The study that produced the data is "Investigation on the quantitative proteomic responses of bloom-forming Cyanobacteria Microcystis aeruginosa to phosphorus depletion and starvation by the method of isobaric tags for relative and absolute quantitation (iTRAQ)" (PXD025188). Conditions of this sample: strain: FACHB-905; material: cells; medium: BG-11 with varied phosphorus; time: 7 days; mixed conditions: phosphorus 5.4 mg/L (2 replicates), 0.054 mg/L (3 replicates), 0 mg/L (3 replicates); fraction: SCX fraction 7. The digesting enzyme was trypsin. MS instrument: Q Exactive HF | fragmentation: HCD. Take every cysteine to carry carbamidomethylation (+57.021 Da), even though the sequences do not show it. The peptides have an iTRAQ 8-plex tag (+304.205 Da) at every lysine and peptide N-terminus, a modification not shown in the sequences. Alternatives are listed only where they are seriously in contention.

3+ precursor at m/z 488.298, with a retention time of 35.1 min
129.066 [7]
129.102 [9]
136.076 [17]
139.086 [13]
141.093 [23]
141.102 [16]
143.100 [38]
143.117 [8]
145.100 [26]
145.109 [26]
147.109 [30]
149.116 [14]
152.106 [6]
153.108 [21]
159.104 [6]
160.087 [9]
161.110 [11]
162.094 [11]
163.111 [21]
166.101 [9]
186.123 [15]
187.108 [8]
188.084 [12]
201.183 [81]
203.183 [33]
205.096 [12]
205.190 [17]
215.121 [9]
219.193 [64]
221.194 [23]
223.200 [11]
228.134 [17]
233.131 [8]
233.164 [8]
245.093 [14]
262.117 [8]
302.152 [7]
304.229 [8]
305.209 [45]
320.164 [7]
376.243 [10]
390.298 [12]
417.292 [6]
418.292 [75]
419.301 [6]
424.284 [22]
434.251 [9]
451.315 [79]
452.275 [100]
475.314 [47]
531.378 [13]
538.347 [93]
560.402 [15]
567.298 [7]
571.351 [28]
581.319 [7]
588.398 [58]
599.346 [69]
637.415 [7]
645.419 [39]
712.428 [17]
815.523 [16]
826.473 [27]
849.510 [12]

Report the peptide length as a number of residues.
7 amino acid residues.

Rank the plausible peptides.
FFLNVSK
Est. probability: 0.99

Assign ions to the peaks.
451.315: y(1)
538.347: y(2)
637.415: y(3)
452.275: b(1)
599.346: b(2)
712.428: b(3)
826.473: b(4)
424.284: a(1)
571.351: a(2)
305.209: intact tag